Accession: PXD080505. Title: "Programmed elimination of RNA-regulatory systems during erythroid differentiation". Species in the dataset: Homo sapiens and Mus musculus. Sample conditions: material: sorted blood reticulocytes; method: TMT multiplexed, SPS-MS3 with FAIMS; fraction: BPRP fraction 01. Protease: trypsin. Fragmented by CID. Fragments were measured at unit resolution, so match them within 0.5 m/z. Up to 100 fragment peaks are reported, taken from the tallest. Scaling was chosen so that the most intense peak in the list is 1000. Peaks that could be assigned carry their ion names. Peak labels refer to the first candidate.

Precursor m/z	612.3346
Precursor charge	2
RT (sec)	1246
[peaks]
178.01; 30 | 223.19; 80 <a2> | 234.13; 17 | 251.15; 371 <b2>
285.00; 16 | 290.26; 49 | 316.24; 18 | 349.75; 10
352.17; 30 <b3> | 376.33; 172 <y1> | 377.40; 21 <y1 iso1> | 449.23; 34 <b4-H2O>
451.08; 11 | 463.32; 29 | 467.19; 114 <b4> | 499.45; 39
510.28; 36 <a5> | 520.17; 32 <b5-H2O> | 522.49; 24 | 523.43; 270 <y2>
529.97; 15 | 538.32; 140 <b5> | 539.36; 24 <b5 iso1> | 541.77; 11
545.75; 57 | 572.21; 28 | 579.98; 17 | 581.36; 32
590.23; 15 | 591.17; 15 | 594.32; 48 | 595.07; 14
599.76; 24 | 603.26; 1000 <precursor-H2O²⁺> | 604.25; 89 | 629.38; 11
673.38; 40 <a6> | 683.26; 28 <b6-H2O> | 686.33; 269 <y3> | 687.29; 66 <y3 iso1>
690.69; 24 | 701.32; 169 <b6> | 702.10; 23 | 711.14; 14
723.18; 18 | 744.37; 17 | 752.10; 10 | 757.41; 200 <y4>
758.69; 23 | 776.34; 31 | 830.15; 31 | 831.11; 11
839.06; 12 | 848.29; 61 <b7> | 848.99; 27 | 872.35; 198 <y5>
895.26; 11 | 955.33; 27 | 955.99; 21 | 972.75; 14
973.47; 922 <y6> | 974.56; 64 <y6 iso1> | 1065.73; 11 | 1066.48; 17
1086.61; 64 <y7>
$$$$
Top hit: HLTDAYFK(+229.16) (confidence 99%)
PTMs: a TMT 6/10/11-plex tag on K8
Molecular formula: C55[13C]4H87N12[15N]O15
Calculated monoisotopic mass: 1222.6549 Da
Mass error: -0.2 ppm
Bond coverage: 7 of 7
Observed mass: 1222.655 Da